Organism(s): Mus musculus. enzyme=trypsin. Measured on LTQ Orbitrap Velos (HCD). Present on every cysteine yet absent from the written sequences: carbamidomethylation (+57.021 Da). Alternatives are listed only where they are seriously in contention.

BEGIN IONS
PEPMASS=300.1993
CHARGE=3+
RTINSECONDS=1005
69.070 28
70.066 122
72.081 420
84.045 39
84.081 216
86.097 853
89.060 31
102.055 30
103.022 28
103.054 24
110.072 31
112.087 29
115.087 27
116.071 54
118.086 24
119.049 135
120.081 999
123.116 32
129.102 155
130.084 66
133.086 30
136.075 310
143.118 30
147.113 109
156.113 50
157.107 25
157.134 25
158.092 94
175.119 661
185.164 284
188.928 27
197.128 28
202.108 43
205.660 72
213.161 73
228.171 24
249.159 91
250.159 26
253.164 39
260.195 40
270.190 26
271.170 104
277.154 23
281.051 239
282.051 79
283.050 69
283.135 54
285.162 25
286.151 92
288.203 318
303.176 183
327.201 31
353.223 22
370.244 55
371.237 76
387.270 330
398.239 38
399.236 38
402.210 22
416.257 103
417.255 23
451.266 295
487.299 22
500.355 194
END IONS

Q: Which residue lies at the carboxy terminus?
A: Arginine [R].

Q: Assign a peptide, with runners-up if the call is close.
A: KVALAQLR
Probability: 98%

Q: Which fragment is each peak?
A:
* 175.119 = y1
* 288.203 = y2
* 416.257 = y3
* 487.299 = y4
* 228.171 = b2
* 157.107 = y1-H2O
* 158.092 = y1-NH3
* 270.190 = y2-H2O
* 399.236 = y3-NH3
* 72.081 = Imm-V
* 84.045 = Imm-Q-NH3
* 84.081 = Imm-K-NH3
* 86.097 = Imm-L/I
* 112.087 = Imm-R-NH3

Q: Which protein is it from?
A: Coiled-coil alpha-helical rod protein 1 (Cchcr1, Q8K2I2), residues 481 to 488.

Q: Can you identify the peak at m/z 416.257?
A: m/z 416.257, ion y3, the last 3 residues (QLR), charge 1+.

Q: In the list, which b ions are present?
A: b2.

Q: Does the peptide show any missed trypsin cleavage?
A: Yes; the enzyme missed 1, after K1.